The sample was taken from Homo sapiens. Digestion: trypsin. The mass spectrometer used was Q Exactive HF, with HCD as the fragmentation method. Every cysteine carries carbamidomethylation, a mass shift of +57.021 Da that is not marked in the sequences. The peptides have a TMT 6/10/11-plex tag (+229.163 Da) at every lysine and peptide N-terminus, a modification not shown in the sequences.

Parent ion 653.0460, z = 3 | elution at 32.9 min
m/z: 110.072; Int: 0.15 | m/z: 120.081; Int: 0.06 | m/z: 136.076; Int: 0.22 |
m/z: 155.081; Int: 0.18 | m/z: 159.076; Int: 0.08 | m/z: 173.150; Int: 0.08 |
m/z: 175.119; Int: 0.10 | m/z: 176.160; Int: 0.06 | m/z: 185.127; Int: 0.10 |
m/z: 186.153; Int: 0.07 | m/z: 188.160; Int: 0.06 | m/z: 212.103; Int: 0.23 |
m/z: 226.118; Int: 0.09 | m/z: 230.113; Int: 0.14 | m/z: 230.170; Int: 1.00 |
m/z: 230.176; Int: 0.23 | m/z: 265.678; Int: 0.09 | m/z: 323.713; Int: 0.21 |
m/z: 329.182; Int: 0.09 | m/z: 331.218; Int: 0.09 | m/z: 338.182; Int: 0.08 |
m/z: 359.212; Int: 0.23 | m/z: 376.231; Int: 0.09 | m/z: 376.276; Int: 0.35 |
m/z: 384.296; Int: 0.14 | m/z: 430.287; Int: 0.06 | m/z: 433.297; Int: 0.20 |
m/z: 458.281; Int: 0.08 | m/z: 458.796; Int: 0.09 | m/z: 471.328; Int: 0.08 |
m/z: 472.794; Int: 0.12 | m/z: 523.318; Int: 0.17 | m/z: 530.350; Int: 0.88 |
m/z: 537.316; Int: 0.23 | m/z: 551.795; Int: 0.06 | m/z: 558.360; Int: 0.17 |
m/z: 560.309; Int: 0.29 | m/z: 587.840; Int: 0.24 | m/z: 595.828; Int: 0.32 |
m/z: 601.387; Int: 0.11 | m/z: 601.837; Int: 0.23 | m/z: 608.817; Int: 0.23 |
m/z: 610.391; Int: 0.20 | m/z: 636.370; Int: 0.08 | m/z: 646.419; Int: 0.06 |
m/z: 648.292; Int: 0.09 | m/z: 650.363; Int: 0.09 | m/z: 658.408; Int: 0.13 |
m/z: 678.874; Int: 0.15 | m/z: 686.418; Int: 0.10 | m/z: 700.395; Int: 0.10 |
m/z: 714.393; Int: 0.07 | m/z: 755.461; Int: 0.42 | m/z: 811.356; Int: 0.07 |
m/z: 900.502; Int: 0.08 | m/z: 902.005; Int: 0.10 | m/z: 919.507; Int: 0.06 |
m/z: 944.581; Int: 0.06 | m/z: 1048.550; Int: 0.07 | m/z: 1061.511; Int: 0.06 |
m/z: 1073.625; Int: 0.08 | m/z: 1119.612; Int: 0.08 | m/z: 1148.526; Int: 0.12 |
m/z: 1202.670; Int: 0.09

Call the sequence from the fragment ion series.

In neutral form, the 3+ precursor at m/z 653.0460 has a mass of 1956.116 Da.

The y series is read from the C-terminus and starts from water plus a proton (19.018):
y1 376.276: +357.258 = K(+229.16)
y2 433.297: +57.021 = G
y3 530.350: +97.053 = P
y4 601.387: +71.037 = A
y5 658.408: +57.021 = G
y6 755.461: +97.053 = P
Interval from the last y ion to the full peptide (MH+): 1201.66 = a gap, not read here

b ladder (N-terminus first), start = proton (1.007):
b1 359.212: +358.205 = E with the terminal +229.16
b2 458.281: +99.069 = V
b4 944.581: +486.300 = perhaps E + K(+229.16) (order unknown)
b5 1073.625: +129.044 = E
b6 1202.670: +129.045 = E

Partial sequence: EV[486.300 Da]EEPGAPGK.

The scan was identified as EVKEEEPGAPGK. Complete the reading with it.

486.300 = K[TMT6plex]E (calculated 486.300)
Total: 1956.114 Da calculated, 1956.116 Da from the precursor.

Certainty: 99%
Assigned peaks: 226.118 PGA internal, 230.170 tag ion, 265.678 y3++, 331.218 a1+, 359.212 b1+, 376.276 y1+, 430.287 a2+, 433.297 y2+, 458.281 b2+, 472.794 b4++, 530.350 y3+, 537.316 b5++, 601.387 y4+, 601.837 b6++, 650.363 b7++, 658.408 y5+, 678.874 b8++, 714.393 b9++, 755.461 y6+, 944.581 b4+, 1073.625 b5+, 1202.670 b6+